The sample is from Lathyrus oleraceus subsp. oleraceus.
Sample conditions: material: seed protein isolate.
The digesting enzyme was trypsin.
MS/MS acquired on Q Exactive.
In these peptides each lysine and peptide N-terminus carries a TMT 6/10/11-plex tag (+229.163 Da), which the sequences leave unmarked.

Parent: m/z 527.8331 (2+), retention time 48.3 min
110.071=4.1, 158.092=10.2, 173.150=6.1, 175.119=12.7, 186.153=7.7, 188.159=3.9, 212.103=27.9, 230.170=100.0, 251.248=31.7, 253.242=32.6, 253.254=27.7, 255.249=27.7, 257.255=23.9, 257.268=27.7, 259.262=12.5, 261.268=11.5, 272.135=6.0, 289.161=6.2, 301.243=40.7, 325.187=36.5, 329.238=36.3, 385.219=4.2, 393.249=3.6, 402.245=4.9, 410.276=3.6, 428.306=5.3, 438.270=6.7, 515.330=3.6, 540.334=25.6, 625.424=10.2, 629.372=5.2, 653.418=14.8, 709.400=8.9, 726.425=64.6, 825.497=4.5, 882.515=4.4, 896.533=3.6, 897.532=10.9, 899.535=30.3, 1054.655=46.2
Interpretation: VPNLIGGR (almost certain)
Modified residues: only the fixed ones | Formula: C44[13C]4H84N13[15N]O12 | Matched intensity: 59% | Species: Pisum sativum | Order not fixed by the main ion series: none
Fragment matches:
m/z 158.092: y1-17
m/z 175.119: y1
m/z 230.170: whole tag
m/z 272.135: y3-17
m/z 289.161: y3
m/z 301.243: a1
m/z 325.187: int. PNL
m/z 329.238: b1
m/z 385.219: y4-17
m/z 402.245: y4
m/z 438.270: int. PNLI
m/z 515.330: y5
m/z 540.334: b3
m/z 625.424: a4
m/z 629.372: y6
m/z 653.418: b4
m/z 709.400: y7-17
m/z 726.425: y7
m/z 1054.655: parent